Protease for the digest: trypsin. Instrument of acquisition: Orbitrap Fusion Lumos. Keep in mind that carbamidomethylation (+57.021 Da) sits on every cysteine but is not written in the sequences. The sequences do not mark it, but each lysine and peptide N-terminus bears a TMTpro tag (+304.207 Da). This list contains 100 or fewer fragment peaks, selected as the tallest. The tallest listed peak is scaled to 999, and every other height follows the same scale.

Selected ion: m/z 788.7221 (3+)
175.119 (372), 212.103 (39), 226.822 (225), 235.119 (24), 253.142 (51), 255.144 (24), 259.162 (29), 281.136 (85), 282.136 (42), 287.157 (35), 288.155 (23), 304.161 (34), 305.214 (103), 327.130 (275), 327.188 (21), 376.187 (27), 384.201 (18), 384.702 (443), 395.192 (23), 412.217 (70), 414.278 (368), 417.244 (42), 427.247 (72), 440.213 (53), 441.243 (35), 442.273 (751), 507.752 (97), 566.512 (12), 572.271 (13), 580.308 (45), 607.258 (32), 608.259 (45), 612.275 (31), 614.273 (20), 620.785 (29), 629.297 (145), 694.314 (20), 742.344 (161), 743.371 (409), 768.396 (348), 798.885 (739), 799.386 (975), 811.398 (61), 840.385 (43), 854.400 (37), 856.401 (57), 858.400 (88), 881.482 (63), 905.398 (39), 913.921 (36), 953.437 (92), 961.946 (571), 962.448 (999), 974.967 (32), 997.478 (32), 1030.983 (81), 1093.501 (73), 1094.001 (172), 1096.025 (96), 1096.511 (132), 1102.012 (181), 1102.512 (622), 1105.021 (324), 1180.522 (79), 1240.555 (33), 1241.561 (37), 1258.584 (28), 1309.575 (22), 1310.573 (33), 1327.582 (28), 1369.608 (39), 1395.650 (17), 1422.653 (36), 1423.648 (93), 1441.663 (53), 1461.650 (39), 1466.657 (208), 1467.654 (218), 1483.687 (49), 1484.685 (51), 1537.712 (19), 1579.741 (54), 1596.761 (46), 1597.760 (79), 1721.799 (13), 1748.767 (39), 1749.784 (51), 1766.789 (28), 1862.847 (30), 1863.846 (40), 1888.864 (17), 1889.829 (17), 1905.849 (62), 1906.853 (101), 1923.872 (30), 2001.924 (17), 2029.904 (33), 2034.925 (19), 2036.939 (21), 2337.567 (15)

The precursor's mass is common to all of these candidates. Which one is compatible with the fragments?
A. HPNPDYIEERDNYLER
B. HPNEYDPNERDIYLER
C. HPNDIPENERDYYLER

C = HPNDIPENERDYYLER.

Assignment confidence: confident, 99%
Peak labels:
- y1, 175.119
- internal PN, 212.103
- y2, 304.161
- intact tag, 305.214
- internal PND, 327.130
- b3(2+), 327.188
- b4-NH3(2+), 376.187
- b4(2+), 384.702
- a1, 414.278
- y3, 417.244
- internal PNDI, 440.213
- b5(2+), 441.243
- b1, 442.273
- y7(2+), 507.752
- y8(2+), 572.271
- y4, 580.308
- y9-NH3(2+), 620.785
- y9(2+), 629.297
- y11(2+), 742.344
- y5, 743.371
- b4, 768.396
- y12(2+), 798.885
- y12(2+) isotope, 799.386
- b11(2+), 811.398
- y6-H2O, 840.385
- y13(2+), 856.401
- y6, 858.400
- b5, 881.482
- y15-NH3(2+), 953.437
- y15(2+), 961.946
- y15(2+) isotope, 962.448
- y7-NH3, 997.478
- y9-NH3, 1240.555
- y9-NH3 isotope, 1241.561
- y10-NH3, 1369.608
- y11-NH3, 1466.657
- y11-NH3 isotope, 1467.654
- y11, 1483.687
- y11 isotope, 1484.685
- y12-NH3, 1579.741
- y12, 1596.761
- y12 isotope, 1597.760
- y15-NH3, 1905.849
- y15-NH3 isotope, 1906.853